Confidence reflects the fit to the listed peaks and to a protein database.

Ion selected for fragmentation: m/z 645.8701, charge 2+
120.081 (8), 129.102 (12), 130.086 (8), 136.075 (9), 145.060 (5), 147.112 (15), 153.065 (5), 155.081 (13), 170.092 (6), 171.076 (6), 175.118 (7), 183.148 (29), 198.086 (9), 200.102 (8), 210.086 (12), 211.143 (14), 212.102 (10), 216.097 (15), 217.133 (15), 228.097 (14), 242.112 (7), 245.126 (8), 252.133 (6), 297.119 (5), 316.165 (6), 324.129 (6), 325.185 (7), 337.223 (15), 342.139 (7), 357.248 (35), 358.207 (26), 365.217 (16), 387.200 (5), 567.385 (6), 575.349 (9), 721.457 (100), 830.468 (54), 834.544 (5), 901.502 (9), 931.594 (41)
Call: GSTNPLPGPLPLK
Confidence in the match: very strong
Modifications: none; Calculated mass: 1289.7343 Da; Precursor mass error: -6.7 ppm; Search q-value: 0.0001; Source protein: Nucleolar protein 8 (Nol8, Q3UHX0); Organism: Mus musculus; Observed mass: 1289.726 Da; Order not shown by the fragments: G1-S2, T3-N4, P7-G8, P9-L10, P11-L12
Fragment ions: 129.102 y1-H2O | 130.086 y1-NH3 | 145.060 b2 | 147.112 y1 | 228.097 b3-H2O | 252.133 PGP internal | 325.185 NPL internal | 342.139 b4-H2O | 357.248 y3 | 365.217 PLPG internal | 567.385 y5 | 575.349 PLPGPL internal | 721.457 y7 | 834.544 y8 | 931.594 y9

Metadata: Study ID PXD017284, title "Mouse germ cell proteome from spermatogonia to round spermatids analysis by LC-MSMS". The sample was sourced from Mus musculus. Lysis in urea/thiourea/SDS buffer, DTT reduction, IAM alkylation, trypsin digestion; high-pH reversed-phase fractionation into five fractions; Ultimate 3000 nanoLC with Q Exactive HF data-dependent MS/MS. Sample details: material: male germ cells; fraction: fraction 5. Digestion enzyme: trypsin. Mass spectrometer: Q Exactive HF. Fragmentation method: HCD.